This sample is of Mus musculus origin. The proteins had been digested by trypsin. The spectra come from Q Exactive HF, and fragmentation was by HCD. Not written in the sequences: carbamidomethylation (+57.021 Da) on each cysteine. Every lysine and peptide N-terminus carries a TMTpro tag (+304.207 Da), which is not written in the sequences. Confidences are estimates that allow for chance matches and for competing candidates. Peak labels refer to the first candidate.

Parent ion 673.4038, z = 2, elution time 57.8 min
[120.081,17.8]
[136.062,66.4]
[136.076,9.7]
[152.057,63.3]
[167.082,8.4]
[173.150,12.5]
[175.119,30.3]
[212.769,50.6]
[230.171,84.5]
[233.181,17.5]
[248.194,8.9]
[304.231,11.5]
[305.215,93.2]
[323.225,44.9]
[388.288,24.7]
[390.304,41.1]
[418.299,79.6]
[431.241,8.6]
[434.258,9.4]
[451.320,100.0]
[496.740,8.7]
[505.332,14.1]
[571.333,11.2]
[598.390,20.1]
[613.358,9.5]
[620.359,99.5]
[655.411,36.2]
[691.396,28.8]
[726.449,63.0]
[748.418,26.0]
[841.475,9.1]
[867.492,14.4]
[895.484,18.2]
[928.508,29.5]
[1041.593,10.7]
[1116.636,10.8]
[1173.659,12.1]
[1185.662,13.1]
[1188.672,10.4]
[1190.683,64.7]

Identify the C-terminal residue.
Residue: lysine (K).

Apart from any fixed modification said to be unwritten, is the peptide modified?
No, there is none to report.

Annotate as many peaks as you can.
ion	m/z
y_1	451.320
y_2	598.390
y_3	655.411
y_4	726.449
y_5	841.475
y_6	928.508
b_1	418.299
b_2	505.332
b_3	620.359
b_4	691.396
b_5	748.418
b_6	895.484
a_1	390.304
a_6	867.492
imm. F	120.081
intact tag	305.215

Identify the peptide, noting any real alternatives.
1. LSDAGFK 0.99

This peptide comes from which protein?
Fibronectin (Fn1, P11276), residues 2314 to 2320.

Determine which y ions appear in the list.
y1, y2, y3, y4, y5 and y6.